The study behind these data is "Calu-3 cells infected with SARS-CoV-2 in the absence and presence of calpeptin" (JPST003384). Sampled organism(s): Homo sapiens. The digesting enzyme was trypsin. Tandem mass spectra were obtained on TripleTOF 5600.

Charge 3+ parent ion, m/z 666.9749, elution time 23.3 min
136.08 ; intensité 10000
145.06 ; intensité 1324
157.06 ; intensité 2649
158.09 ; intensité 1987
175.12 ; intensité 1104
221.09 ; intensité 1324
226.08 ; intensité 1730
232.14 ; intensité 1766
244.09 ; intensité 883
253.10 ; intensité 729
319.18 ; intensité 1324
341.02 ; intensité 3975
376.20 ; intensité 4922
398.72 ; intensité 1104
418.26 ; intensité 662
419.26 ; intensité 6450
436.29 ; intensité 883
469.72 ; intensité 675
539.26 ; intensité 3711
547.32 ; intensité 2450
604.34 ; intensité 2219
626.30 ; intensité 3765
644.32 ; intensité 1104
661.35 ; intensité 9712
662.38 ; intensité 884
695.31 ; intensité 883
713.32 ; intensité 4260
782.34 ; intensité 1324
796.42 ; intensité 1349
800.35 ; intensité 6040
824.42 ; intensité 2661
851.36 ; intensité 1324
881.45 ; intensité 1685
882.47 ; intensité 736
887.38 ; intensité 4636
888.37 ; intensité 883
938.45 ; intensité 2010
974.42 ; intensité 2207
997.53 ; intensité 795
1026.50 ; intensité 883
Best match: [iTRAQ8plex]-NQGGYGGSSSSSSYGSGR
Probability: 99%
Also possible: none found
Elemental formula: C73[13C]7H123N26[15N]O33
Precursor mass error: +2.3 ppm
Cleavages seen: 16 of 17
Order not fixed by the main ion series: G15-S16
Explained peaks: Imm-Y at 136.08 | GS internal at 145.06 | y1-NH3 at 158.09 | y1 at 175.12 | GY internal at 221.09 | y2 at 232.14 | y4 at 376.20 | b1 at 419.26 | y5 at 539.26 | b2 at 547.32 | b3 at 604.34 | y6 at 626.30 | b4-NH3 at 644.32 | b4 at 661.35 | y7-H2O at 695.31 | y7 at 713.32 | y8-H2O at 782.34 | a5 at 796.42 | y8 at 800.35 | b5 at 824.42 | b6 at 881.45 | y9 at 887.38 | b7 at 938.45 | y10 at 974.42